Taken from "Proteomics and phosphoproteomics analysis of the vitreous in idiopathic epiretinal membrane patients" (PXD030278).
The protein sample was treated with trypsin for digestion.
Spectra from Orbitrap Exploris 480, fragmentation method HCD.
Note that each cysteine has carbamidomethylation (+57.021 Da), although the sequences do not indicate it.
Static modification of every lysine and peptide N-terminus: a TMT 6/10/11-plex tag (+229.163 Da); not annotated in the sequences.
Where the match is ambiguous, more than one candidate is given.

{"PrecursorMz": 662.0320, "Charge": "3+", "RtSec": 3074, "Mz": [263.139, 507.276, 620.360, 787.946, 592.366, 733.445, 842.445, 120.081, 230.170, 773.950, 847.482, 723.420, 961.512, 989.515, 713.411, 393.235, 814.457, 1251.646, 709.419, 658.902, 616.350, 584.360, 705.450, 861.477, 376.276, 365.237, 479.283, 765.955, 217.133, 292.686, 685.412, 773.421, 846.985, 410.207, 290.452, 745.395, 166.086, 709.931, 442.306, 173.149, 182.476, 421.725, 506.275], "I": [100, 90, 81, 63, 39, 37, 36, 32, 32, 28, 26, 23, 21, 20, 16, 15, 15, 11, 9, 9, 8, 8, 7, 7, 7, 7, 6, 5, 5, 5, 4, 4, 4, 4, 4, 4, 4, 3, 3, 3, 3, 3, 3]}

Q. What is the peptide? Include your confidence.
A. YNILPEKEEFPF - 0.99

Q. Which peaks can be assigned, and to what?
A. 120.081 (imm(F)), 166.086 (y1), 230.170 (whole tag), 263.139 (y2), 365.237 (a1), 393.235 (b1), 410.207 (y3), 479.283 (a2), 507.276 (b2), 584.360 (int. PEK), 592.366 (a3), 616.350 (int. EKE), 620.360 (b3), 658.902 (b7^2+), 705.450 (a4), 723.420 (b8^2+), 733.445 (b4), 745.395 (int. EKEE), 787.946 (b9^2+), 842.445 (int. PEKEE), 861.477 (b10^2+), 989.515 (int. PEKEEF), 1251.646 (y8)

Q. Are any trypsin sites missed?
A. Cleavage was missed after K7, for a total of 1.